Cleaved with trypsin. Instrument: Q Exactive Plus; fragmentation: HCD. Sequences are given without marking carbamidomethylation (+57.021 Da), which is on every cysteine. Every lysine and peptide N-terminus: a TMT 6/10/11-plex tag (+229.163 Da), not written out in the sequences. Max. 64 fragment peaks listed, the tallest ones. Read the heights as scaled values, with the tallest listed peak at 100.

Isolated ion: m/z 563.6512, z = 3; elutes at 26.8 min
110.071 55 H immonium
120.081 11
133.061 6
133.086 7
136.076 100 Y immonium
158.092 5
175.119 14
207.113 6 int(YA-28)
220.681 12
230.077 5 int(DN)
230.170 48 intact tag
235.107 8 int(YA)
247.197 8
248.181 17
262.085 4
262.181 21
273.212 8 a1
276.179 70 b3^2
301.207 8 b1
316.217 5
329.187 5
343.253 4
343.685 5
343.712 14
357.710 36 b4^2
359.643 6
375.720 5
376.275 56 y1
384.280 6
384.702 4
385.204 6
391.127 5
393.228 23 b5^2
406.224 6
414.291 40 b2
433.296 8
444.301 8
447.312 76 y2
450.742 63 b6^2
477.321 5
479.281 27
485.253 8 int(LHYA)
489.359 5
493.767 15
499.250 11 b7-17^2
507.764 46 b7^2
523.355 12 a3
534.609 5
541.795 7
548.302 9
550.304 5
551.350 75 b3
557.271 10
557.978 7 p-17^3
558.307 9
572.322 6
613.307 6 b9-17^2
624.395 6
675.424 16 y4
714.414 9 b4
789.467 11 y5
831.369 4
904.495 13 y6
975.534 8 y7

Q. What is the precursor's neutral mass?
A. With 1.00728 as the proton mass, (m/z − 1.00728) × 3 = 1687.932 Da.

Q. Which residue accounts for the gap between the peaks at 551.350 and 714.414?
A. The separation is 163.064, consistent with tyrosine (Y) at residue mass 163.063.

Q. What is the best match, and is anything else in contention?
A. ALHYADNLDAK, probability 99%

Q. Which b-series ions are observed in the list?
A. b1, b2, b3, b4, b5, b6 and b7.